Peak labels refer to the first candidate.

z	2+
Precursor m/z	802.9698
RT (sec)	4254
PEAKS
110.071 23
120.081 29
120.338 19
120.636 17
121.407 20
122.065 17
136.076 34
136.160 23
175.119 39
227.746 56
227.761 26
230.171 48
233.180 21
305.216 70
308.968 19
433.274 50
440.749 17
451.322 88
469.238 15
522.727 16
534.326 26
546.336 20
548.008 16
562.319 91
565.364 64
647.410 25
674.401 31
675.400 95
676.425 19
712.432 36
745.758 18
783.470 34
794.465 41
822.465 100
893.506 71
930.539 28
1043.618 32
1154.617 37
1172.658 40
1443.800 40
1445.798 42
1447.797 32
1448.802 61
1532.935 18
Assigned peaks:
m/z 451.322: y1 +K(tmtpro)
m/z 565.364: y2 +N
m/z 712.432: y3 +F
m/z 783.470: y4 +A
m/z 930.539: y5 +F
m/z 1043.618: y6 +L
m/z 1172.658: y7 +E
m/z 433.274: b1 +(tmtpro)-Q
m/z 562.319: b2 +E
m/z 675.400: b3 +L
m/z 822.465: b4 +F
m/z 893.506: b5 +A
m/z 1154.617: b7 +FN
m/z 534.326: a2
m/z 647.410: a3
m/z 120.081: immonium F
m/z 305.216: tag ion
Candidate sequences: {"(tmtpro)-QELFAFNK(tmtpro)": "confident"}
PTMs: a TMTpro tag on the N-terminus and a TMTpro tag on K8 | Molecular formula: C63[13C]14H119N13[15N]4O19 | Monoisotopic mass: 1603.9219 Da | Error: +1.9 ppm | Cleavages seen: 7 of 7 | Protein match: Lethal(2) giant larvae protein homolog 1 (LLGL1, Q15334) | Protein positions: 20-27

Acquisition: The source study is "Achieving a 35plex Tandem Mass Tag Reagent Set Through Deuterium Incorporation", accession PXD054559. Source species: Homo sapiens. Sample details: material: cells. Protein digestion was performed with trypsin. Tandem mass spectra were obtained by HCD.